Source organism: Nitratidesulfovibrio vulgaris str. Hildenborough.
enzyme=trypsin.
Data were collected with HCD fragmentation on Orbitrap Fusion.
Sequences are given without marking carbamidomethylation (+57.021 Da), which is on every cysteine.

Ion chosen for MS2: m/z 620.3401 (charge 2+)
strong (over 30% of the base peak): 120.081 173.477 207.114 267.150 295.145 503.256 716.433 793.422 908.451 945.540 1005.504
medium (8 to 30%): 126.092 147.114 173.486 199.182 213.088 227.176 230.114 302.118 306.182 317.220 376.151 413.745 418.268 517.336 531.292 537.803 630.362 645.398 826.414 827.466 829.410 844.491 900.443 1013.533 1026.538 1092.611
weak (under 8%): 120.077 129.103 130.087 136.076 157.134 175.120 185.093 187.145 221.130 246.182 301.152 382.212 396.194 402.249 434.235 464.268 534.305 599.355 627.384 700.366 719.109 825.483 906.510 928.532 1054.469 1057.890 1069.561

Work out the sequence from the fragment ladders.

The precursor appears at m/z 620.3401 with charge 2+; its neutral mass is 1238.666 Da.

The y ladder begins at 19.018 (water plus a proton) and is read from the C-terminus:
y1 147.114: +128.096 = K
y2 246.182: +99.068 = V
y3 317.220: +71.038 = A
y4 418.268: +101.048 = T
y5 517.336: +99.068 = V
y6 645.398: +128.062 = Q
y7 716.433: +71.035 = A
y8 844.491: +128.058 = Q
y9 945.540: +101.049 = T
y10 1092.611: +147.071 = F
Delta (MH+ - last y): 147.06 = F

We read the b series from the N-terminus, starting from a proton (1.007):
b2 295.145: +294.138 = perhaps F + F
b3 396.194: +101.049 = T

FFTQAQVTAVK matches; calculated mass 1238.666 Da.

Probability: 99%
Ions assigned: y1 +K 147.114, y2 +V 246.182, y3 +A 317.220, y4 +T 418.268, y5 +V 517.336, y6 +Q 645.398, y7 +A 716.433, y8 +Q 844.491, y9 +T 945.540, y10 +F 1092.611, b2 +FF 295.145, b3 +T 396.194, y1-H2O 129.103, y1-NH3 130.087, y6-H2O 627.384, y8-NH3 827.466, y8-H2O++ 413.745, y9-H2O++ 464.268, y10-H2O++ 537.803, a2 267.150, internal TQ 230.114, internal TQA 301.152, immonium F 120.081
Further peaks fit a co-eluting peptide: SFPDYVEQVR/2 at m/z 620.30, with y1 175.120, y3 402.249, y4 531.292, y5 630.362, y6 793.422, y7 908.451, y8 1005.504